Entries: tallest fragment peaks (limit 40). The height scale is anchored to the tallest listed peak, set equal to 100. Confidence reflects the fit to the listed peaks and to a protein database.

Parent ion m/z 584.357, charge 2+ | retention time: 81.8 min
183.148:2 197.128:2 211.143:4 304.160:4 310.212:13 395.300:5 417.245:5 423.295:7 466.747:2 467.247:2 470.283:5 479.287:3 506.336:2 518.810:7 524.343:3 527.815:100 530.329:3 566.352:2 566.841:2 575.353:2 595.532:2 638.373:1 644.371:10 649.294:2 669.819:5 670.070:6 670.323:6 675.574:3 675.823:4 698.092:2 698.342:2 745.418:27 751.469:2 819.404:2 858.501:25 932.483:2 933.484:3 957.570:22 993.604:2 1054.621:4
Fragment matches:
304.160	y(2)
417.245	y(3)
530.329	y(4)
644.371	y(5)
745.418	y(6)
858.501	y(7)
957.570	y(8)
479.287	y(8) 2+
1054.621	y(9)
527.815	y(9) 2+
211.143	b(2)
310.212	b(3)
423.295	b(4)
524.343	b(5)
751.469	b(7)
993.604	b(9)
470.283	y(8)-H2O 2+
518.810	y(9)-H2O 2+
506.336	b(5)-H2O
183.148	a(2)
395.300	a(4)
575.353	parent-H2O 2+
197.128	internal PV
Peptide call: IPVLTNLIQ[+0.9840]R - 99%
Bond coverage: 9 of 9
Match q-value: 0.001
Neutral mass: 1166.699 Da
Residues whose order the peaks leave open: none

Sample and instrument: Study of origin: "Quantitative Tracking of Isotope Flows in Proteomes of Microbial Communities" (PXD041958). The sample: organism: acid mine drainage microbial community; material: biofilm; time: time point 0; setting: laboratory bioreactor, 40 °C, aerobic. Digestion was done with trypsin. Acquisition details: instrument LTQ Orbitrap Velos, fragmentation CID.